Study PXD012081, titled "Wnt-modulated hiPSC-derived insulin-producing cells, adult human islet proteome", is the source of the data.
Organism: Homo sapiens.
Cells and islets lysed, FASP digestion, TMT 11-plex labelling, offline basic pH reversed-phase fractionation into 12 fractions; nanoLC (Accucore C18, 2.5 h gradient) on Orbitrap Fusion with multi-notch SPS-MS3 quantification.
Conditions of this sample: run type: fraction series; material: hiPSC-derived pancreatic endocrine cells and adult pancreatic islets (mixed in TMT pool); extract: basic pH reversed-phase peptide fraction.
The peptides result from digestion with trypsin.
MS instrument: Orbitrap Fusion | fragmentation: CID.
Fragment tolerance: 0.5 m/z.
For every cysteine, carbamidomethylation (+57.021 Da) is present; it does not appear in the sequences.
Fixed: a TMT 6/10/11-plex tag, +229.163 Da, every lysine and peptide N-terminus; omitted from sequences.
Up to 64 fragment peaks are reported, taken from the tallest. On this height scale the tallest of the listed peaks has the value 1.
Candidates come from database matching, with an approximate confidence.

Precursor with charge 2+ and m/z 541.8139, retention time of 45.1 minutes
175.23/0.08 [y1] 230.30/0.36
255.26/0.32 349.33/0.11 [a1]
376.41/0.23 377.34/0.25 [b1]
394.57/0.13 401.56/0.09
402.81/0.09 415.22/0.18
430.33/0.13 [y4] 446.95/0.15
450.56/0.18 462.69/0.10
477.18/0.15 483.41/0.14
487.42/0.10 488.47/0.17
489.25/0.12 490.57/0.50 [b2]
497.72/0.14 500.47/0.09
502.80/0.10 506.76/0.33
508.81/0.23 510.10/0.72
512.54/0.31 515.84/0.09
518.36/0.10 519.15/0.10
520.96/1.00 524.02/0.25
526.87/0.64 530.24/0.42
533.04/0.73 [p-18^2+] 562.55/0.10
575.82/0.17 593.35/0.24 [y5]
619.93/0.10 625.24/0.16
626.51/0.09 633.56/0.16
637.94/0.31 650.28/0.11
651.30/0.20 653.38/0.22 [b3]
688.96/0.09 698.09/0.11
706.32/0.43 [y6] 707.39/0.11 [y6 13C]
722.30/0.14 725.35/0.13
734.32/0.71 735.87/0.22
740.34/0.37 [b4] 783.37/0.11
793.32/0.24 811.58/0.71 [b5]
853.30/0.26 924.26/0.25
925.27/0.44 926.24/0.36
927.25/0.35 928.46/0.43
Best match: FLYSAPR
Match confidence: high, 99%
Modified residues: only the fixed ones
Molecular formula: C49[13C]4H80N11[15N]O12
Monoisotopic mass: 1081.6123 Da
Error: +0.9 ppm
Matched intensity: 24%
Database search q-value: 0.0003
Protein's organism: Homo sapiens
Order not shown by the fragments: none